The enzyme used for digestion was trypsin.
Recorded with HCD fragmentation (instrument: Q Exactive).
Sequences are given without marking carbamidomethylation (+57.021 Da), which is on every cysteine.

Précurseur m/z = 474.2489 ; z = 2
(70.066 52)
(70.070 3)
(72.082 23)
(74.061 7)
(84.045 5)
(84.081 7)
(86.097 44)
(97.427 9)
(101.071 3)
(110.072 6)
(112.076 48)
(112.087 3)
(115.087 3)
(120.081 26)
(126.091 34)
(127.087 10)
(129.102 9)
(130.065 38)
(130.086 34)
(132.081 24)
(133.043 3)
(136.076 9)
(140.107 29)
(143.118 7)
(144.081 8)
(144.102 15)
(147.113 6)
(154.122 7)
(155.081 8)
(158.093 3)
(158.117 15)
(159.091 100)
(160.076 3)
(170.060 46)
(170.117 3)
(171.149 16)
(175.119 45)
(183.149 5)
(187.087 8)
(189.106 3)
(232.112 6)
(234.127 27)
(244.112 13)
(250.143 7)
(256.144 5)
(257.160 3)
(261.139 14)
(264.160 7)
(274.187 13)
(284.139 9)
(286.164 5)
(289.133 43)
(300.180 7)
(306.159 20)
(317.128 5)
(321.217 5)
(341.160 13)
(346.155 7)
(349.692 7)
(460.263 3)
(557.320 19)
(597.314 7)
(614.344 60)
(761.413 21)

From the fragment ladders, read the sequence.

With m/z 474.2489 and charge 2+, the precursor has a neutral mass of 946.483 Da.

Take water plus a proton (19.018) as the start and read the y series from the C-terminus:
y1 175.119: +156.101 = R
y2 274.187: +99.068 = V
y3 460.263: +186.076 = W
y4 557.320: +97.057 = P
y5 614.344: +57.024 = G
y6 761.413: +147.069 = F
Delta mass, final y ion to intact peptide (MH+): 186.08 = W

The peptide matched here is WFGPWVR; its mass is calculated as 946.481 Da.

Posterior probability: 99%
Fragment annotation:
70.07: imm(P)
72.08: imm(V)
112.09: imm(R-NH3)
120.08: imm(F)
158.09: y1-NH3
159.09: imm(W)
175.12: y1
257.16: y2-NH3
274.19: y2
306.16: a2
341.16: GPW internal
460.26: y3
557.32: y4
597.31: y5-NH3
614.34: y5
761.41: y6